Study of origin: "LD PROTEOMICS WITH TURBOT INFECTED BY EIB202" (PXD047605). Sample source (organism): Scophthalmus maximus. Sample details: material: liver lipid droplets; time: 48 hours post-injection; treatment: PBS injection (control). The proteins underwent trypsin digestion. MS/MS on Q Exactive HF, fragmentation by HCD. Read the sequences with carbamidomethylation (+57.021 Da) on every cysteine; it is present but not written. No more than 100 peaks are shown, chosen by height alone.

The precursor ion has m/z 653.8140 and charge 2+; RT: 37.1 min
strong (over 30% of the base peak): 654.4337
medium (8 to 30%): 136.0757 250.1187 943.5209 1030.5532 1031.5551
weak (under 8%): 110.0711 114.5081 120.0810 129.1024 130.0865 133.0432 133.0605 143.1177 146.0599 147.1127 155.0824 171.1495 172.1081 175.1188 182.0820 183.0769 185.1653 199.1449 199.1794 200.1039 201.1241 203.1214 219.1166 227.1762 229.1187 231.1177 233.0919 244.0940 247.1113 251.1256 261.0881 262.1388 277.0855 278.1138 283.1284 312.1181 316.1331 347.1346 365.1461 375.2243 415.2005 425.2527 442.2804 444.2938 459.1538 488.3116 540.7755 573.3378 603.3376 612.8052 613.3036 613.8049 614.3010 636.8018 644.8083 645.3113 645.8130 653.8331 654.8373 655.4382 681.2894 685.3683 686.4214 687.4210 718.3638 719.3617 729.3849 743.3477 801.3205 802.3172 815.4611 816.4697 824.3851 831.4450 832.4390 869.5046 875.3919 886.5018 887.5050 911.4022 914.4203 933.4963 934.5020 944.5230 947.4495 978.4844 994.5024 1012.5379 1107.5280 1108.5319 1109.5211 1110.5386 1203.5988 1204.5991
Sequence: QAEM(ox)LDDLLDK [99%]
Modified residues: oxidation on M4 | Mass error: +0.9 ppm | Intensity explained: 14% | Bond coverage: 9 of 10 | Neutral mass: 1305.613 Da | Stretches of unproven order: Q1-A2
Annotated peaks: precursor-H2O 2+ (644.8083) | precursor-H2O 2+ iso1 (645.3113) | y7 (831.4450) | y2 (262.1388) | y6 (718.3638) | y1-H2O (129.1024) | b4-NH3 (459.1538) | y1 (147.1127) | precursor-H2O 2+ iso2 (645.8130) | a2 (172.1081) | y9 (1107.5280) | y3 (375.2243) | y8 (978.4844) | y6 iso1 (719.3617) | b3-NH3 (312.1181) | y9 iso1 (1108.5319) | y1-NH3 (130.0865) | y5 (603.3376) | y4 (488.3116) | b2 (200.1039) | b2-NH3 (183.0769)